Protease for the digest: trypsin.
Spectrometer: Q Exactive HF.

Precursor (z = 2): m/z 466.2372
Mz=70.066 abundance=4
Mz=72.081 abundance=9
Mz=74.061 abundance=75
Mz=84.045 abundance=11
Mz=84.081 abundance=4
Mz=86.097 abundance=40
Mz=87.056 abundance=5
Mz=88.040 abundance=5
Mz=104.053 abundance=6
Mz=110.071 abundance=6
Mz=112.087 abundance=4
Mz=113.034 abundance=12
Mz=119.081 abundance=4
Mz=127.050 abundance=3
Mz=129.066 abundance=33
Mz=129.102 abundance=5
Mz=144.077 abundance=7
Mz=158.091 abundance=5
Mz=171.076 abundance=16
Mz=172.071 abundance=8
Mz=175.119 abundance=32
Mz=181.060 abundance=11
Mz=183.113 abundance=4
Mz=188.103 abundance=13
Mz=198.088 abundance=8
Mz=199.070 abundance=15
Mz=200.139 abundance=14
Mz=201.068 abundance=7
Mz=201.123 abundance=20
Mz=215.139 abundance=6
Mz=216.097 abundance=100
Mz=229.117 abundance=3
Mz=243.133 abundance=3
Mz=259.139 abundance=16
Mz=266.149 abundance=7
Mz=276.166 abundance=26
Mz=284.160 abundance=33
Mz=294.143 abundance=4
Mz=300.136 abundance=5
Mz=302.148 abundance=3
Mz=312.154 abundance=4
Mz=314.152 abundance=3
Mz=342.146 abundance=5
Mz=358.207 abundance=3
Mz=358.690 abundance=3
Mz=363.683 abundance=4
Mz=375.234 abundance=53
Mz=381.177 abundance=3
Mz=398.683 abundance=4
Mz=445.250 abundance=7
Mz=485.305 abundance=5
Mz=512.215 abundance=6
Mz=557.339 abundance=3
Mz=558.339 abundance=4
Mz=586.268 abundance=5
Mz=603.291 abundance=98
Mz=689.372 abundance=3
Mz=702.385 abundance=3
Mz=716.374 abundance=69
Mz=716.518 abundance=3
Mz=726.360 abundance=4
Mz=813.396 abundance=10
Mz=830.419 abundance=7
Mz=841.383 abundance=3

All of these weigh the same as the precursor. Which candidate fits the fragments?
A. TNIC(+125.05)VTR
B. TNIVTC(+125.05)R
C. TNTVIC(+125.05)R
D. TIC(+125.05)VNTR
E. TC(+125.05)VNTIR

A
Matched b and y ion counts: 9 for A, 7 for B, 5 for C, 4 for D and 2 for E.

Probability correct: 99%
Fragment annotation: 175.119 (y_1) | 276.166 (y_2) | 375.234 (y_3) | 603.291 (y_4) | 302.148 (y_4^2) | 716.374 (y_5) | 358.690 (y_5^2) | 830.419 (y_6) | 216.097 (b_2) | 158.091 (y_1-NH3) | 259.139 (y_2-NH3) | 358.207 (y_3-NH3) | 586.268 (y_4-NH3) | 813.396 (y_6-NH3) | 198.088 (b_2-H2O) | 199.070 (b_2-NH3) | 312.154 (b_3-NH3) | 74.061 (a_1) | 188.103 (a_2) | 183.113 (int VT-H2O) | 201.123 (int VT) | 314.152 (int IC(+125.05)-CO) | 342.146 (int IC(+125.05)) | 72.081 (immonium V) | 86.097 (immonium L/I) | 87.056 (immonium N) | 112.087 (immonium R-NH3)